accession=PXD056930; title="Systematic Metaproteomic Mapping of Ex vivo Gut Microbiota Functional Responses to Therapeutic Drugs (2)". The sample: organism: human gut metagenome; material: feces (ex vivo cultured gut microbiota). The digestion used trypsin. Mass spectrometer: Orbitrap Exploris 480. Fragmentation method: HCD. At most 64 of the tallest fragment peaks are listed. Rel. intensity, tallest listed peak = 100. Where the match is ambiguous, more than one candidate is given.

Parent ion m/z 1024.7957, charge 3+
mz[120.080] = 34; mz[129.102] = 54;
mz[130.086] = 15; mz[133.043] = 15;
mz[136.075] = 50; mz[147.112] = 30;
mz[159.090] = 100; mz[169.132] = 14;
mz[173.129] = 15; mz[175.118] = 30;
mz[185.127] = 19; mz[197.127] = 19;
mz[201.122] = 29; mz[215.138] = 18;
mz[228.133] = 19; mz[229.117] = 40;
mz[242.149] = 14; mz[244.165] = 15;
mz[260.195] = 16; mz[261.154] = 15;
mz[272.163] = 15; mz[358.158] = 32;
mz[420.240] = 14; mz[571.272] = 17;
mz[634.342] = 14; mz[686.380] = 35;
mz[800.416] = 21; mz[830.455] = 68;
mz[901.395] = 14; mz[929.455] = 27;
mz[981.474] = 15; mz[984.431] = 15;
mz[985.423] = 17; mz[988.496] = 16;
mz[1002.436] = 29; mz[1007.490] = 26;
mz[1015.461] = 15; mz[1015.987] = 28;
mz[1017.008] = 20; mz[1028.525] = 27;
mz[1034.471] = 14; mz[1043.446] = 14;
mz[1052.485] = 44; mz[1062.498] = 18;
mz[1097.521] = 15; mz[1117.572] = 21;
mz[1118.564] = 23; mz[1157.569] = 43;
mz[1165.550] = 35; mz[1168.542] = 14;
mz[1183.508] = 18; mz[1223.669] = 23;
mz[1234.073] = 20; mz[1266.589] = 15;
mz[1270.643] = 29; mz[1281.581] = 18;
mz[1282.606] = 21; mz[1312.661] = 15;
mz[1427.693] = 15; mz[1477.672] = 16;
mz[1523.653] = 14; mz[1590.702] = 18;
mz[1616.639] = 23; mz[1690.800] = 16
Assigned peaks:
y1: 175.12
y6: 686.38
y7: 800.42
y8: 929.46
y9: 1028.53
y10: 1157.57
y11: 1270.64
b6²⁺: 358.16
b7: 901.40
b8: 1002.44
b14: 1616.64
b8-H2O: 984.43
b8-NH3: 985.42
Y immonium: 136.08
W immonium: 159.09
Sequence: HYIN[Deamidated]GEWTPSEDDAWIEVENPATLER (80%)